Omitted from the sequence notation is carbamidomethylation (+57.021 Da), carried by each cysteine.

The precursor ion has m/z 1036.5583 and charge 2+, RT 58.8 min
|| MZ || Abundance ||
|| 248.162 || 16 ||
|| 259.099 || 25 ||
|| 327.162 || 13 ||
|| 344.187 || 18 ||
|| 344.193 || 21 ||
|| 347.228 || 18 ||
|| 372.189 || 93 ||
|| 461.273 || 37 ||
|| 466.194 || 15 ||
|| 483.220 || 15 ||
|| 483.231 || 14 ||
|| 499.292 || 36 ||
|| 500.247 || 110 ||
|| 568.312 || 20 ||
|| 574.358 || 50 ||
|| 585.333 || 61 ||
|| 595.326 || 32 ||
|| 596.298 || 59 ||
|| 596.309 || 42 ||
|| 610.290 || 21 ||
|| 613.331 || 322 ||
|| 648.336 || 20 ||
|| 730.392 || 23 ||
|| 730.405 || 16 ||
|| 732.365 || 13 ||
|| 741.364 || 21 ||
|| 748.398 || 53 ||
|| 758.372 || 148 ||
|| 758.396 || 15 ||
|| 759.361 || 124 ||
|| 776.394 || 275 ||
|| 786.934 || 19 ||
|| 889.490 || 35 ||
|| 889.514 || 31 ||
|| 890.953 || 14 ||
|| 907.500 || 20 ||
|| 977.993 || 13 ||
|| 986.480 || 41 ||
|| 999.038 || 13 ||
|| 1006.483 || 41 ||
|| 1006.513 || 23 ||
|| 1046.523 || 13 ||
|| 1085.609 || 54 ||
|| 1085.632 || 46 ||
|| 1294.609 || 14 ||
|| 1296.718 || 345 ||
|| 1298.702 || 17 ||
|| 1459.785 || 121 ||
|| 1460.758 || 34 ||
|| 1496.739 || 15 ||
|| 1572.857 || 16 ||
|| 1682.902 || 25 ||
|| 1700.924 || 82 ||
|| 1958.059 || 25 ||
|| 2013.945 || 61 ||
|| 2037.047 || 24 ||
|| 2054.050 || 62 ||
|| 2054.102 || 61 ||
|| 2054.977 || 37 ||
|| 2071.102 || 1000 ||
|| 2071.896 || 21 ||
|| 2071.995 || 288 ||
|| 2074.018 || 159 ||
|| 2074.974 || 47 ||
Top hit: NSGIQIYPNPVSDILNVTK
Assignment confidence: 0.99
Also possible: -
Mods: none | Molecular formula: C92H150N24O30 | Calculated monoisotopic mass: 2071.0950 Da | Precursor error: +3.4 ppm | Explained intensity: 48% | Cleavages seen: 12 of 18 | Order not shown by the fragments: S2-G3, P8-N9, P10-V11, S12-I14, T18-K19
Explained peaks: 248.162 = y2+ | 259.099 = b3+ | 344.193 = a4+ | 347.228 = y3+ | 372.189 = b4+ | 461.273 = y4+ | 483.220 = b5-NH3+ | 500.247 = b5+ | 574.358 = y5+ | 585.333 = a6+ | 595.326 = b6-H2O+ | 596.309 = b6-NH3+ | 613.331 = b6+ | 730.392 = y13++ | 748.398 = a7+ | 758.372 = b7-H2O+ | 759.361 = b7-NH3+ | 776.394 = b7+ | 786.934 = y14++ | 889.490 = y8+ | 907.500 = y16++ | 1085.609 = y10+ | 1296.718 = y12+ | 1459.785 = y13+ | 1572.857 = y14+ | 1682.902 = y15-H2O+ | 1700.924 = y15+ | 1958.059 = y18+

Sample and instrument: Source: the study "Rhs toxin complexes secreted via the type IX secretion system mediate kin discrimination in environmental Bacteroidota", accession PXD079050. The sample derives from Chryseobacterium nematophagum. The study asks how Rhs toxin complexes (RtnA, RtnB, RtnC) of Chryseobacterium nematophagum are secreted and whether secretion depends on the type IX secretion system. Culture supernatant proteins (secretomes) from wild type and a T9SS mutant were compared by label-free proteomics, three replicates each. The sample: material: culture supernatant (secreted proteins); genotype: wild type; time: overnight culture; extract: TCA precipitation. The proteins underwent trypsin digestion. Mass spectrometer used: timsTOF HT.